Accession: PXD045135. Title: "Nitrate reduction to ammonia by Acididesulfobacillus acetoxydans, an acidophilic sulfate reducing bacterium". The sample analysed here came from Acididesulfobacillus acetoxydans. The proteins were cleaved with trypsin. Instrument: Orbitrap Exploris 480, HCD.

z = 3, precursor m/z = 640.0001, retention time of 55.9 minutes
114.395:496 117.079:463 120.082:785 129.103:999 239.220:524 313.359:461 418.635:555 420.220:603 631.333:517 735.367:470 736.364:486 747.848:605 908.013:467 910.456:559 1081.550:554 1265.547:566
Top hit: TIPHIDIM(ox)FVISDSSAR
Conf.: 0.60
Measured neutral mass: 1916.978 Da
Assigned peaks: 120.08 (imm. F); 420.22 (y4); 735.37 (y7)